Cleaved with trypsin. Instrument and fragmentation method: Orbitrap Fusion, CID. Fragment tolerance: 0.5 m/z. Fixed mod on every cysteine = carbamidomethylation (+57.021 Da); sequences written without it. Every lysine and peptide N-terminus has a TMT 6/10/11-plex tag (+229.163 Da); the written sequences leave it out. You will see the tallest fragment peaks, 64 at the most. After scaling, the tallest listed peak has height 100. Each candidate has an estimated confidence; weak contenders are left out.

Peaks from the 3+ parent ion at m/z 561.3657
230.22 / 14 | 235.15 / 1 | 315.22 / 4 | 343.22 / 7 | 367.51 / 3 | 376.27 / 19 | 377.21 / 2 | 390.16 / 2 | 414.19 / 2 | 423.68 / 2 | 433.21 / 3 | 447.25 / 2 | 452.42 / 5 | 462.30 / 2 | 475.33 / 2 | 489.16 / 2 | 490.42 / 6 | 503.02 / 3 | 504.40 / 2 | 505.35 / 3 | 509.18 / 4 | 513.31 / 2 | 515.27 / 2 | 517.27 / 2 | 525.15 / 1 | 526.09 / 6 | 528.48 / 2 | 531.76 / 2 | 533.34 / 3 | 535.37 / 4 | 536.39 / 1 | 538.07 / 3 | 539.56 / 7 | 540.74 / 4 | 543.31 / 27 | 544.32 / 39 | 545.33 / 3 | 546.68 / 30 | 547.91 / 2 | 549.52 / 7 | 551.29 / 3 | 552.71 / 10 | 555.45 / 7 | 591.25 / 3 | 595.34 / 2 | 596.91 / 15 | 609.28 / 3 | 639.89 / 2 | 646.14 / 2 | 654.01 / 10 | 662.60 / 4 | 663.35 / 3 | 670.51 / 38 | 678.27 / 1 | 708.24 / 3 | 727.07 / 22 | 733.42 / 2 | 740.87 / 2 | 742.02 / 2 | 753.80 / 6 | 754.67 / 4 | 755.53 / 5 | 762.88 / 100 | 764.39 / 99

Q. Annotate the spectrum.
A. 376.27 (y_1 +K); 733.42 (y_2 +K); 452.42 (y_4^2 +GL); 503.02 (y_5^2 +T); 546.68 (y_6^2 +S); 596.91 (y_7^2 +T); 670.51 (y_8^2 +F); 343.22 (b_1 +L); 490.42 (b_2 +F); 591.25 (b_3 +T); 654.01 (b_8^2); 315.22 (a_1); 377.21 (y_1 iso1)

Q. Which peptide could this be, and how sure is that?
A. LFTSTGLKK
Match confidence: near certain, 99%
Alternatives: none

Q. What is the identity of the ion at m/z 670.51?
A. The ion observed at m/z 670.51 is y_8^2. It represents the last 8 residues (FTSTGLKK), charge 2+.

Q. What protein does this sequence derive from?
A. A-kinase anchor protein 12 (AKAP12, Q02952), residues 519 to 527.

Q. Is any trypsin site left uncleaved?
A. Number missed: 1, directly after K8.